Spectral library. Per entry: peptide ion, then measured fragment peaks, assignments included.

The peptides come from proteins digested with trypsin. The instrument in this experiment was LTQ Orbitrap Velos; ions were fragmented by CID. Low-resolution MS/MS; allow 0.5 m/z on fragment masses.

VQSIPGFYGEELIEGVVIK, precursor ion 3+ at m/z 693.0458
228.1	6	b2
260.2	8	y2
297.2	17	b3-H2O
359.2	22	y3
382.3	7	?
410.2	41	b4-H2O
411.3	7	?
428.2	39	b4
458.3	17	y4
515.4	75	y5
516.4	12	y5 isotope
604.6	6	?
632.2	5	?
644.4	51	y6
645.5	12	y6 isotope
651.7	10	?
652.4	5	?
661.1	24	b12^2
674.8	8	y12^2
675.4	12	?
711.4	7	b7-H2O
717.7	18	b13^2
729.4	17	b7
757.5	42	y7
758.5	17	y7 isotope
780.4	21	?
781.8	13	b14^2
782.6	13	?
801.7	5	?
810.6	24	b15^2
816.8	8	?
825.7	100	y15^2
826.6	12	?
834.4	6	?
842.2	35	?
843.0	13	?
851.7	10	?
860.2	67	b16^2
861.0	10	?
870.6	12	y8
890.2	6	?
892.5	10	b8
893.5	13	?
894.6	5	?
909.7	89	b17^2
910.7	11	?
925.8	27	y17^2
926.6	6	?
946.7	18	?
947.6	7	?
966.3	80	b18^2
967.1	17	?
999.7	6	y9
1006.5	12	?
1135.6	36	?
1136.6	17	?
1192.6	10	?
1193.6	6	?
1207.6	13	b11
1208.6	5	b11 isotope
1291.7	9	?
1320.7	8	b12
1321.7	6	b12 isotope
1390.7	7	?
Match confidence: 99%